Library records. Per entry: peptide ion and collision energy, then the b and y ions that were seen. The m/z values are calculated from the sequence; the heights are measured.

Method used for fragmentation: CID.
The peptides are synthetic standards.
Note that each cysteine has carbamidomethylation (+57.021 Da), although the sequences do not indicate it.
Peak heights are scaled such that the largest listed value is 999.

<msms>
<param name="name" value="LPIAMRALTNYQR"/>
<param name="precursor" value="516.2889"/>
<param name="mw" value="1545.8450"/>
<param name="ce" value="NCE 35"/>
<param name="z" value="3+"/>
<masses>668.861 612.319 717.388 576.801 211.144 681.331 484.292 580.284 466.241 377.226 324.228 395.265 682.407 175.119 686.874 341.169 341.707 753.444 303.178 511.281 397.711 233.624 866.528 433.230 622.845 541.313 794.416 526.306 967.576 865.453 1081.619</masses>
<heights>999 595 495 102 80 63 55 39 30 29 27 21 20 15 14 13 13 13 12 9 9 9 7 7 6 5 4 4 4 3 2</heights>
<ion>"y11++" "y10++" "y12++" "y9++" "b2" "y5" "b9++" "y4" "y3" "b7++" "b3" "b4" "b6" "y1" "b12++" "y5++" "b6++" "b7" "y2" "y8++" "y6++" "y3++" "b8" "y7++" "b11++" "b10++" "y6" "b5" "b9" "y7" "b10"</ion>
</msms>

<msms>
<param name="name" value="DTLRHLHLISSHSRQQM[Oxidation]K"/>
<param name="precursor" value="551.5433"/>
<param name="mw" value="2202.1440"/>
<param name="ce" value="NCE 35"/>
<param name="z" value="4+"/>
<masses>665.848 609.306 493.780 437.238 489.921 736.410 623.326 734.378 686.353 705.884 637.342 637.354 509.248 486.267 470.925 594.655 625.336 593.838 217.082 873.469 465.732 955.509 368.709 368.845 573.302 406.540 397.203 312.167 444.235 422.207 294.148 891.480 793.398 396.228 859.449 246.142 425.239 749.400 790.920 827.450 367.217 930.457 236.127 353.687 265.138 937.500 330.166 208.447 986.553 1104.521 552.764 1017.489 1099.637 1186.669 1217.606 1273.701</masses>
<heights>999 745 553 552 419 399 326 323 299 278 254 254 161 143 134 120 102 98 95 89 82 78 74 74 71 65 57 56 55 53 49 48 45 42 42 41 41 32 32 27 22 19 16 16 10 10 9 8 7 7 7 6 4 3 2 1</heights>
<ion>"y11++" "y10++" "b8++" "b7++" "y12+++" "b6" "b5" "y12++" "b17+++" "b12++" "b16+++" "b11++" "y8++" "b4" "b12+++" "b15+++" "y15+++" "b10++" "b2" "b7" "y7++" "b16++" "b6++" "y9+++" "y14+++" "y10+++" "y6++" "b5++" "y11+++" "y3" "y2" "b15++" "y6" "b10+++" "y14++" "b6+++" "b11+++" "b13++" "y13++" "b14++" "b9+++" "y7" "y5+++" "y5++" "y6+++" "y15++" "b3" "b5+++" "b8" "y9" "y9++" "y8" "b9" "b10" "y10" "b11"</ion>
</msms>

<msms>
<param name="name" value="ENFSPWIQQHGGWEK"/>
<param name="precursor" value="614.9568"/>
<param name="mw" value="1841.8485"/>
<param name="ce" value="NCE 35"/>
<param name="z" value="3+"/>
<masses>683.339 726.855 485.230 800.389 541.773 634.812 857.410 462.235 478.193 244.093 357.172 421.201 391.161 576.278 713.337 841.395 969.454 761.325 691.318 848.879 1082.538 874.409 1002.468 519.256 634.296 575.246 288.642 260.132 276.155 784.357 662.807 1130.526 1268.617 1324.607</masses>
<heights>999 461 215 199 70 43 32 14 13 12 10 10 9 8 7 5 5 5 5 4 3 3 3 2 2 2 2 1 1 1 1 1 1 1</heights>
<ion>"y11++" "y12++" "y8++" "y13++" "y9++" "y10++" "y14++" "y3" "b4" "b2" "y6++" "y7++" "b3" "y5" "y6" "y7" "y8" "b6" "b12++" "b14++" "y9" "b7" "b8" "y4" "b10++" "b5" "y5++" "y4++" "y2" "b13++" "b11++" "b9" "y10" "b11"</ion>
</msms>

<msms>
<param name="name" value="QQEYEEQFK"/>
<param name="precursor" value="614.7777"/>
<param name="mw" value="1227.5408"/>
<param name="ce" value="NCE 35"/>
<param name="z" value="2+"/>
<masses>680.325 551.282 843.388 422.198 422.240 972.431 294.181 486.719 550.748 276.145 807.316 257.124 678.273 935.374 1082.443 386.167 549.230 340.666 1100.490</masses>
<heights>999 903 676 487 487 371 337 105 55 53 48 45 42 38 36 36 26 15 12</heights>
<ion>"y5" "y4" "y6" "y6++" "y3" "y7" "y2" "y7++" "y8++" "y4++" "b6" "b2" "b5" "b7" "b8" "b3" "b4" "y5++" "y8"</ion>
</msms>

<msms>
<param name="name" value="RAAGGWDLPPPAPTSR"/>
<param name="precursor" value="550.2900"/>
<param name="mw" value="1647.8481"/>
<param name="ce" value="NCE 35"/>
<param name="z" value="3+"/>
<masses>411.727 827.416 462.738 725.394 822.447 414.212 714.332 531.289 694.359 628.341 511.264 413.226 643.836 647.333 468.269 746.881 363.199 363.201 599.305 595.309 314.674 460.251 675.844 357.670 924.469 175.119 228.146 356.204 935.531 262.151 207.116 300.156 266.148 299.183 1021.521 1350.680 1293.659 182.103 1189.611</masses>
<heights>999 421 257 249 207 176 138 129 129 126 82 75 69 68 64 55 54 54 50 43 33 32 29 28 26 26 24 22 16 15 12 12 8 8 4 3 3 2 1</heights>
<ion>"y8++" "b8" "b9++" "y7" "y8" "b8++" "b7" "y5" "b14++" "y6" "b10++" "b5" "b13++" "y12++" "y9++" "y15++" "y3" "y7++" "b6" "b12++" "y6++" "y4" "y13++" "b7++" "b9" "y1" "b2" "b4" "y9" "y2" "b5++" "b6++" "y5++" "b3" "b10" "y13" "y12" "y3++" "b12"</ion>
</msms>

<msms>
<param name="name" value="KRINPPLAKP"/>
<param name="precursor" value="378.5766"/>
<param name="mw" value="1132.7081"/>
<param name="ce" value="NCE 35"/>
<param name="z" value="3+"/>
<masses>509.830 311.700 445.782 525.340 116.071 305.195 890.557 512.330 410.264 428.287 503.314 819.520 315.203 622.392 353.722 263.173 398.287 244.166 609.383 256.669 425.263 285.203 199.647 706.436 158.105 143.105 849.519 736.435</masses>
<heights>999 191 158 157 138 93 82 75 72 70 43 35 33 29 26 21 15 14 13 10 7 7 4 2 1 1 1 1</heights>
<ion>"b9++" "y6++" "b8++" "y5" "y1" "b5++" "b8" "b4" "b7++" "y4" "y9++" "b7" "y3" "y6" "b6++" "y5++" "b3" "y2" "b5" "b4++" "y8++" "b2" "b3++" "b6" "y3++" "b2++" "y8" "y7"</ion>
</msms>

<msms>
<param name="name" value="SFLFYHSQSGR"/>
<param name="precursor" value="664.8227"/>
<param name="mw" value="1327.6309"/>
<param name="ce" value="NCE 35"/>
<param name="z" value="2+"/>
<masses>834.385 547.773 671.322 534.263 981.454 491.230 348.192 795.382 235.108 1094.538 495.260 447.231 336.165 882.414 417.696 621.307 319.172 1010.473 549.256 1154.526 1097.505 658.324 398.195 232.140 577.767 441.711 1241.606</masses>
<heights>999 750 699 680 543 375 293 265 210 137 130 115 111 93 84 67 59 59 47 33 31 18 18 12 7 3 1</heights>
<ion>"y7" "y9++" "y6" "y5" "y8" "y8++" "b3" "b6" "b2" "y9" "b4" "y4" "y6++" "b7" "y7++" "y10++" "y3" "b8" "b9++" "b10" "b9" "b5" "b6++" "y2" "b10++" "b7++" "y10"</ion>
</msms>

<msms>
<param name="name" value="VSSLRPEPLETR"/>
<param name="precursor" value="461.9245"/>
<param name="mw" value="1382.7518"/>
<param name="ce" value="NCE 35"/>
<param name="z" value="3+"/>
<masses>642.849 187.108 555.817 308.177 276.167 405.209 499.275 615.346 554.803 385.214 421.224 387.224 769.420 490.282 543.325 518.293 272.166 841.441 433.740 274.140 175.119 605.327 320.692 640.378 203.108 979.557 866.473 744.389 997.543</masses>
<heights>999 127 115 97 75 66 60 58 52 39 38 25 25 23 21 19 17 15 14 11 10 3 3 2 1 1 1 1 1</heights>
<ion>"y11++" "b2" "y9++" "y5++" "y2" "y3" "y8++" "y5" "b10++" "b7++" "y7++" "b4" "b7" "b9++" "b5" "y4" "b5++" "y7" "b8++" "b3" "y1" "b11++" "b6++" "b6" "y3++" "b9" "b8" "y6" "y8"</ion>
</msms>

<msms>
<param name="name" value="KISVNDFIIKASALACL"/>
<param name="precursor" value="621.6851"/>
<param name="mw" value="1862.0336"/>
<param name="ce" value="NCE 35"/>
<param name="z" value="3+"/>
<masses>866.477 786.461 750.943 694.401 547.291 530.315 292.133 658.882 476.254 363.170 1030.593 542.330 579.848 917.509 804.425 515.800 705.360 473.773 833.455 459.258 946.539 811.435 657.357 634.323 417.231 428.287 402.716 718.384 242.186 1059.623 329.182 329.218 767.919 661.363 1229.725 615.366 1158.688 1571.916</masses>
<heights>999 938 524 271 154 147 126 89 78 76 48 46 33 31 27 26 19 18 18 17 17 14 11 7 6 5 5 4 4 4 3 3 3 2 1 1 1 1</heights>
<ion>"b16++" "b15++" "b14++" "b13++" "y5" "y10++" "y2" "b12++" "y4" "y3" "b9" "b5" "b10++" "b8" "b7" "b9++" "y7" "y9++" "y8" "b8++" "y9" "y15++" "b6" "y6" "y8++" "b4" "b7++" "y13++" "b2" "y10" "b6++" "b3" "y14++" "y12++" "b11" "b11++" "b10" "b15"</ion>
</msms>

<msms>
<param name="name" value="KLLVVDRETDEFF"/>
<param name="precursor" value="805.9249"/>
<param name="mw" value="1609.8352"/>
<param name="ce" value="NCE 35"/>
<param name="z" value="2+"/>
<masses>723.385 649.851 1157.511 943.416 1369.663 1058.443 585.330 1169.652 1256.579 1298.695 668.434 1482.747 1054.625 953.578 454.339 553.407 313.155 787.314 824.535 355.270 1445.763 527.816 658.272 242.186 741.877 557.224 442.197 579.259 472.211 685.335 477.293</masses>
<heights>999 362 211 158 157 151 136 133 125 111 105 80 62 57 57 52 47 29 28 24 14 13 13 9 8 7 7 5 4 4 2</heights>
<ion>"b12++" "b11++" "y9" "y7" "y11" "y8" "b10++" "b10" "y10" "b11" "b6" "y12" "b9" "b8" "b4" "b5" "y2" "y6" "b7" "b3" "b12" "b9++" "y5" "b2" "y12++" "y4" "y3" "y9++" "y7++" "y11++" "b8++"</ion>
</msms>

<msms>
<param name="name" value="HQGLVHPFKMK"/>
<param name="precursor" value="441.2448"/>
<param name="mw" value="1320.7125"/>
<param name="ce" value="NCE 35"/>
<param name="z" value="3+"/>
<masses>336.682 535.299 650.369 325.688 672.358 528.805 592.834 588.311 522.791 323.146 385.209 266.125 394.218 553.317 406.248 278.153 500.294 147.113 458.743 787.428 769.410 916.479 277.162 268.153 886.497 218.619 1056.602 139.580 1044.574 162.077</masses>
<heights>999 929 813 683 542 533 283 240 227 207 188 177 111 105 86 84 56 43 36 25 22 14 12 11 9 8 6 4 2 1</heights>
<ion>"b6++" "b5" "y5" "y5++" "b6" "y9++" "y10++" "b10++" "b9++" "b3" "b7++" "b2" "y6++" "y4" "y3" "y2" "y8++" "y1" "b8++" "y6" "b7" "b8" "y4++" "b5++" "y7" "b4++" "y9" "y2++" "b9" "b3++"</ion>
</msms>

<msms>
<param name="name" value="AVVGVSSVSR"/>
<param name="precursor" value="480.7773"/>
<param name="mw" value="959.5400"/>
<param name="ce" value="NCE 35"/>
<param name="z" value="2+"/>
<masses>395.725 535.283 691.373 790.442 426.271 448.251 327.203 171.113 270.181 634.352 513.303 262.151 361.219 699.404 600.335 786.436 175.119 445.259 317.680 346.190 268.145</masses>
<heights>999 702 577 452 408 205 145 141 139 135 116 93 78 30 29 21 19 17 11 1 1</heights>
<ion>"y8++" "y5" "y7" "y8" "b5" "y4" "b4" "b2" "b3" "y6" "b6" "y2" "y3" "b8" "b7" "b9" "y1" "y9++" "y6++" "y7++" "y5++"</ion>
</msms>

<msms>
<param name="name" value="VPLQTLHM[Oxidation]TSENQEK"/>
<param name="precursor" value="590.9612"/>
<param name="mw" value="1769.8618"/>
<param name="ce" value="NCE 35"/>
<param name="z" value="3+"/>
<masses>787.878 836.404 731.336 667.306 468.752 835.379 519.276 789.462 560.240 395.235 491.711 734.332 652.403 616.782 812.885 982.415 518.257 647.299 197.128 748.364 438.271 627.313 539.319 310.213 562.792 1119.474 276.155 404.214 418.193 324.153 1333.605 936.497 367.669 1253.620 1232.558 1367.662 1037.545 1124.577</masses>
<heights>999 855 314 225 164 154 147 127 123 101 100 98 74 65 65 60 59 56 47 40 34 27 27 19 16 13 12 10 7 5 5 4 4 4 3 2 2 2</heights>
<ion>"y13++" "y14++" "y12++" "y11++" "b8++" "y7" "b9++" "b7" "y9++" "b7++" "y8++" "y6" "b6" "y10++" "b14++" "y8" "y4" "y5" "b2" "b13++" "b4" "b11++" "b5" "b3" "b10++" "y9" "y2" "y3" "y7++" "y5++" "y11" "b8" "y6++" "b11" "y10" "b12" "b9" "b10"</ion>
</msms>